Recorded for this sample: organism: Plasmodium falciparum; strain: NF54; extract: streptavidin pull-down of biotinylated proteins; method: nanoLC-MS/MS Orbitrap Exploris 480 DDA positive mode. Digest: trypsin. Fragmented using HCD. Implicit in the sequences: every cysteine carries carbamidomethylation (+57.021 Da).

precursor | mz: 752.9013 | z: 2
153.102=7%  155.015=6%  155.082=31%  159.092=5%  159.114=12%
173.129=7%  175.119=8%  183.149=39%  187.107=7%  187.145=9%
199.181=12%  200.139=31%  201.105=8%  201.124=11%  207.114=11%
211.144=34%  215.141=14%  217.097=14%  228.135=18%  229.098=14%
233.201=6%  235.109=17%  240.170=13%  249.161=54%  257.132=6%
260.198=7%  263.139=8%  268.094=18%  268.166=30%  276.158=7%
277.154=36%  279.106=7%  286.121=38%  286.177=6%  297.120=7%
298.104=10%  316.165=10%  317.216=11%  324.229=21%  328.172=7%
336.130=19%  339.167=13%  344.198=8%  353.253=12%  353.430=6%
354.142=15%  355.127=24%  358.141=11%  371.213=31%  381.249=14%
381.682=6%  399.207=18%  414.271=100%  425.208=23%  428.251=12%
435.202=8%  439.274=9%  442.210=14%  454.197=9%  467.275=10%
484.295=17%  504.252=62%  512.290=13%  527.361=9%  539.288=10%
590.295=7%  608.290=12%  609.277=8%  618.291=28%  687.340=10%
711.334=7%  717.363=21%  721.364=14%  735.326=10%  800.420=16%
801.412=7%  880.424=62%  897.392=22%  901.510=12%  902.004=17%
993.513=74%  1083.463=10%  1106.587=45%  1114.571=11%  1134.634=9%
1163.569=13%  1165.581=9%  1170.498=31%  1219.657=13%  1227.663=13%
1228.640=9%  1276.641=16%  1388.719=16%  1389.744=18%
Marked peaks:
y2: 276.158
y4: 504.252
y5: 618.291
y6: 717.363
y7: 880.424
y8: 993.513
y9: 1106.587
y10: 1219.657
b3: 286.121
b4: 399.207
b5: 512.290
a4: 371.213
a5: 484.295
internal GPL: 268.166
internal PLL: 324.229
internal PME: 358.141
internal GPLL: 381.249
internal VNPM: 442.210
Best candidate: MGPLLIYVNPMEK, 0.99
Mods: none
Molecular formula: C69H113N15O18S2
Calculated mass: 1503.7829 Da
Precursor mass error: +3.4 ppm
Intensity explained: 32%
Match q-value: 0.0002
Measured neutral mass: 1503.788 Da
Further peaks fit a co-eluting peptide: FSVSGEGEGDATYGK/2 at m/z 752.34, with b2 235.109, y7 711.334, y9 897.392, y11 1083.463, y12 1170.498